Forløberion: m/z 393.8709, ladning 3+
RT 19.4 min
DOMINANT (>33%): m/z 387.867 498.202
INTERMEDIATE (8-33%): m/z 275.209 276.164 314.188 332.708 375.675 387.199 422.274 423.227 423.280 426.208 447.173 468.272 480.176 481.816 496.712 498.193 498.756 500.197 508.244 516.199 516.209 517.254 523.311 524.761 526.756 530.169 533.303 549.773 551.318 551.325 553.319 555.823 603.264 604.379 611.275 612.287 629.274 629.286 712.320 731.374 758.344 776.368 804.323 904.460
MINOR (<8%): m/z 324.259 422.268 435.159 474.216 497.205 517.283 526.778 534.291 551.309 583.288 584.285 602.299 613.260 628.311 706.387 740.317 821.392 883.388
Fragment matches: [(275.209, "y2 +KK"), (422.274, "y3 +F"), (551.318, "y4 +E"), (276.164, "y4(2+)"), (332.708, "y5(2+) +L"), (468.272, "y7(2+) +RD"), (516.209, "b4"), (629.286, "b5 +L"), (758.344, "b6 +E"), (517.254, "b8(2+) +FK"), (533.303, "y4-H2O"), (534.291, "y4-NH3"), (498.193, "b4-H2O"), (611.275, "b5-H2O"), (740.317, "b6-H2O"), (508.244, "b8-H2O(2+)"), (387.867, "parent-H2O(3+)")]
Best hit: EDRDLEFKK [high, 99%]
Elemental formula: C51H82N14O18
Calculated monoisotopic mass: 1178.5932 Da
Intensity explained: 36%
Bonds covered: 6 of 8
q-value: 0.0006
From protein: L-rhamnose 1-dehydrogenase (NADP(+)) (NEF87_002425, A0ABY6HRK1)
Residues: 133-141
Protein's organism: Candidatus Lokiarchaeum
Residues whose order the peaks leave open: E1-D2, R3-D4

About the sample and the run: The origin of the sample is Candidatus Lokiarchaeum ossiferum. The study asks which proteins interact with the archaeal actin homologue (Lokiactin) in the Asgard archaeon Candidatus Lokiarchaeum ossiferum, as part of work on actin-dependent protrusion dynamics and crawling motility. Formaldehyde-crosslinked enrichment cultures were lysed, and Lokiactin complexes were immunoprecipitated with an anti-Lokiactin antibody, with IgG beads as the negative control, in replicate pull-downs. The sample: material: formaldehyde-crosslinked cell lysate; treatment: anti-Lokiactin antibody pull-down; extract: immunoprecipitation, on-bead digest. For digestion, trypsin was used. The instrument in this experiment was timsTOF HT.